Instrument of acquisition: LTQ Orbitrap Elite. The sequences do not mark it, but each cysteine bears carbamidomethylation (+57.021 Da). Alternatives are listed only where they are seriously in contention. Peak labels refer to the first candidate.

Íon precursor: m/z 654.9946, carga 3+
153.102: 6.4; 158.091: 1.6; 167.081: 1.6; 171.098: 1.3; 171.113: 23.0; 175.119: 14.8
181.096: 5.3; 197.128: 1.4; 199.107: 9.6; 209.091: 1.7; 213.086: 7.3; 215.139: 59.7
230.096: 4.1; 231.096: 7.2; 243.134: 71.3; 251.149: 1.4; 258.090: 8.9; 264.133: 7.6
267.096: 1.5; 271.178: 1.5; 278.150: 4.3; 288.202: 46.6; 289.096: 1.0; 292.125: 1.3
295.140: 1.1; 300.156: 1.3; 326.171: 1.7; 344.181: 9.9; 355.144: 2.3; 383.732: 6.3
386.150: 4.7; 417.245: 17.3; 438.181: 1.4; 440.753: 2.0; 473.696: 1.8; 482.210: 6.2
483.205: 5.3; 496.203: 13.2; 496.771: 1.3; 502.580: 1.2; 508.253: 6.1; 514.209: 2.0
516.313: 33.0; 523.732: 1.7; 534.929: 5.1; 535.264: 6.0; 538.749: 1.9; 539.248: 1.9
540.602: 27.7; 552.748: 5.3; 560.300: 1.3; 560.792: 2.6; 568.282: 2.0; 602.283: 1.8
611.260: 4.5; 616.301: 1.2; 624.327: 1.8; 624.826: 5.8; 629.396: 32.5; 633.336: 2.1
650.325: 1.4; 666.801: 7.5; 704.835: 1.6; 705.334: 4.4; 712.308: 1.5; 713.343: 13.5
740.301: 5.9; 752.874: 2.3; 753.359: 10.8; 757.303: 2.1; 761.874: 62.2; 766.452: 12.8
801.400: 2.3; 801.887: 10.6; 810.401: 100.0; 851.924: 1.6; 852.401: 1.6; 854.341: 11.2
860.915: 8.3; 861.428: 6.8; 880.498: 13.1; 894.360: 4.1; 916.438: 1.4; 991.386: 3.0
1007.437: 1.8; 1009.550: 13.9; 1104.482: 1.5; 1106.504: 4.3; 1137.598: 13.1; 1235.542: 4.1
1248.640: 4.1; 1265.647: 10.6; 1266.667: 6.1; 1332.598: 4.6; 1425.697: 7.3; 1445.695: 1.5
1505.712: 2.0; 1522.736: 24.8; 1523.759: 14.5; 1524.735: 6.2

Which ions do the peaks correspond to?
m/z 175.119: y_1 +R
m/z 288.202: y_2 +L
m/z 417.245: y_3 +E
m/z 516.313: y_4 +V
m/z 629.396: y_5 +L
m/z 766.452: y_6 +H
m/z 383.732: y_6++
m/z 880.498: y_7 +N
m/z 440.753: y_7++
m/z 1009.550: y_8 +E
m/z 1137.598: y_9 +Q
m/z 1265.647: y_10 +Q
m/z 633.336: y_10++
m/z 1425.697: y_11 +C
m/z 713.343: y_11++
m/z 1522.736: y_12 +P
m/z 761.874: y_12++
m/z 810.401: y_13++ +P
m/z 540.602: y_13+++
m/z 243.134: b_2 +IE
m/z 344.181: b_3 +T
m/z 158.091: y_1-NH3
m/z 271.178: y_2-NH3
m/z 560.300: y_9-H2O++
m/z 560.792: y_9-NH3++
m/z 1248.640: y_10-NH3
m/z 624.327: y_10-H2O++
m/z 704.835: y_11-NH3++
m/z 1505.712: y_12-NH3
m/z 752.874: y_12-H2O++
m/z 753.359: y_12-NH3++
m/z 801.400: y_13-H2O++
m/z 801.887: y_13-NH3++
m/z 851.924: y_14-H2O++
m/z 916.438: y_15-H2O++
m/z 326.171: b_3-H2O
m/z 215.139: a_2
m/z 171.113: TP-CO internal
m/z 181.096: TP-H2O internal
m/z 199.107: TP internal
m/z 213.086: ET-H2O internal
m/z 230.096: PC-CO internal
m/z 231.096: ET internal
m/z 251.149: HL internal
m/z 258.090: PC internal
m/z 289.096: CQ internal
m/z 355.144: PPC internal
m/z 386.150: PCQ internal
m/z 483.205: PPCQ internal
m/z 514.209: PCQQ internal
m/z 611.260: PPCQQ internal
m/z 740.301: PPCQQE internal
m/z 757.303: PCQQEN internal
m/z 1266.667: y_10 13C
m/z 1523.759: y_12 13C

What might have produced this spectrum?
1) IETPPCQQENHLVELR | confident, 99%